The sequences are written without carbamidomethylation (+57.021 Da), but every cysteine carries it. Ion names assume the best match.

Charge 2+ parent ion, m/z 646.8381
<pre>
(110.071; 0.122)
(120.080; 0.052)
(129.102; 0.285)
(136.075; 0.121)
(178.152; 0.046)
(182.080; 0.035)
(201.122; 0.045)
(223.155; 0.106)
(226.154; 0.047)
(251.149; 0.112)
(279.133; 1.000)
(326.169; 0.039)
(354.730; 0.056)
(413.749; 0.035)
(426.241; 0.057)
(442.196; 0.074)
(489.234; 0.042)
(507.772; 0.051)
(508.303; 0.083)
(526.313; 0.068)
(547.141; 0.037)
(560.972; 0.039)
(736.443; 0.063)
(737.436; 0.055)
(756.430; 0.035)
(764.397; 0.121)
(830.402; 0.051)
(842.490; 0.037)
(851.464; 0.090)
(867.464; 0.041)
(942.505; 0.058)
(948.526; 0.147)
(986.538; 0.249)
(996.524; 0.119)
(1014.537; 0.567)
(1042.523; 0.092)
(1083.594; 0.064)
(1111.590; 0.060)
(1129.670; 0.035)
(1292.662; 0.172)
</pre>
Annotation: y1 +Y 182.080 | y2 +P 279.133 | y3 +Y 442.196 | y8 1042.523 | b2 +HI 251.149 | b4 +KF 526.313 | b6 +PI 736.443 | b7^2 +D 426.241 | b8 +Y 1014.537 | b8^2 507.772 | b9 +P 1111.590 | b4-H2O 508.303 | b8-H2O 996.524 | a2 223.155 | a8 986.538 | a9 1083.594 | precursor 1292.662 | int. PID 326.169 | int. PIDY 489.234 | imm. H 110.071 | imm. F 120.080 | imm. Y 136.075
ID: HIKFPIDYPY
How sure: 0.99
Formula: C65H89N13O15; Calculated mass: 1291.6601 Da; Explained intensity: 73%; Bonds covered: 6 of 9; From protein: Ubiquitin-conjugating enzyme E2 R2 (UBE2R2, Q712K3); Observed mass: 1291.662 Da

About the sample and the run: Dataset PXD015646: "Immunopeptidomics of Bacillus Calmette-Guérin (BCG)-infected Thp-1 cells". The study looks for mycobacterial peptides presented by HLA molecules on THP-1 macrophages infected with BCG, to find new tuberculosis vaccine antigens. HLA class I (W6/32) peptides were eluted from infected cells under several conditions (live or heat-killed BCG, with or without IFN-gamma plus anti-IL10, harvested at 1 or 7 days). Each sample was split into two HPLC fraction pools. Recorded for this sample: organism: Homo sapiens infected with Mycobacterium bovis BCG; strain: THP-1; material: macrophage-like cells (PMA-differentiated); treatment: infection with BCG-GFP; extract: HLA class I-bound peptides (W6/32 immunoprecipitation); fraction: pooled even HPLC fractions. Data were acquired on peptides that had not been treated with a protease. Tandem mass spectra were obtained on Orbitrap Fusion Lumos.